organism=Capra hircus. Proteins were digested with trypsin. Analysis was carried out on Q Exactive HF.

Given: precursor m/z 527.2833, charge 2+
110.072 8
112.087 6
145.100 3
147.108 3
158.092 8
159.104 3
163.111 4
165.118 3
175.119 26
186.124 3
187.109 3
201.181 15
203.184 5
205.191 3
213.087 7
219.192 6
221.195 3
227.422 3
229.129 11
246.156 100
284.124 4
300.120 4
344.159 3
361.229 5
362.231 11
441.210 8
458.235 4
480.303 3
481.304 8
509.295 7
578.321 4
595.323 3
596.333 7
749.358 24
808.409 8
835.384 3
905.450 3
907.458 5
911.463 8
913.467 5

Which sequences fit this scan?
[iTRAQ8plex]-GFSPDAR
How sure: 95%

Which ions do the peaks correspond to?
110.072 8 ?
112.087 6 R-NH3 immonium
145.100 3 ?
147.108 3 ?
158.092 8 y1-NH3
159.104 3 ?
163.111 4 ?
165.118 3 ?
175.119 26 y1
186.124 3 ?
187.109 3 ?
201.181 15 ?
203.184 5 ?
205.191 3 ?
213.087 7 int PD
219.192 6 ?
221.195 3 ?
227.422 3 ?
229.129 11 y2-NH3
246.156 100 y2
284.124 4 int PDA
300.120 4 int SPD
344.159 3 y3-NH3
361.229 5 ?
362.231 11 b1
441.210 8 y4-NH3
458.235 4 y4
480.303 3 ?
481.304 8 a2
509.295 7 b2
578.321 4 b3-H2O
595.323 3 ?
596.333 7 b3
749.358 24 ?
808.409 8 b5
835.384 3 ?
905.450 3 ?
907.458 5 ?
911.463 8 ?
913.467 5 ?

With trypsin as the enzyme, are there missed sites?
It has none.

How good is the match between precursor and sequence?
Expected m/z 527.2852; deviation -3.5 ppm.

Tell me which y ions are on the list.
y1, y2 and y4.